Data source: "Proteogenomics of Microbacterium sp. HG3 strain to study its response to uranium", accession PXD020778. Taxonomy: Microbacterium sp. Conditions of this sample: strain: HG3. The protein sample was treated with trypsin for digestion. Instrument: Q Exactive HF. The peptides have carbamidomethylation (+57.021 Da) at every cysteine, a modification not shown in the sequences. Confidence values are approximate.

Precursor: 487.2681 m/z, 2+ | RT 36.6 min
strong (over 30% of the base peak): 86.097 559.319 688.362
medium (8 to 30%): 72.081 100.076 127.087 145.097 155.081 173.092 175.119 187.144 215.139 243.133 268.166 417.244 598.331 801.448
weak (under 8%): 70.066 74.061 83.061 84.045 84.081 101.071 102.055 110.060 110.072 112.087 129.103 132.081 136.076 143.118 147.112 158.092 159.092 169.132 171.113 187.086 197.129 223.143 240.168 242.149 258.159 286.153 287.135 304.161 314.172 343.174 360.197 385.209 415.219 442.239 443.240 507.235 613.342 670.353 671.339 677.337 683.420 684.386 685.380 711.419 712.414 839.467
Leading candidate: ATLEAALER (prob. 0.99)
Molecular formula: C41H72N12O15
Intensity explained: 75%
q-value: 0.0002
Observed mass: 972.522 Da
Assignments:
ion	m/z
imm T	74.061
imm E-H2O	84.045
imm L/I	86.097
imm E	102.055
imm R-NH3	112.087
a2	145.097
b2-H2O	155.081
y1-NH3	158.092
b2	173.092
y1	175.119
internal-TL-CO	187.144
internal-TL-H2O	197.129
internal-TL	215.139
internal-LE	243.133
b3-H2O	268.166
y2-H2O	286.153
y2-NH3	287.135
y2	304.161
internal-LEA	314.172
internal-LEAA	385.209
b4	415.219
y3	417.244
y8-NH3^2	443.240
y5	559.319
y6-H2O	670.353
y6-NH3	671.339
y6	688.362
y7	801.448
Further peaks fit a co-eluting peptide: RGEVVGIAGLM[+15.9949]GAGR [z=3] - b3 343.174, y4 360.197, b4 442.239, y5 507.235, b6 598.331, y7 677.337, b7 711.419, b9 839.467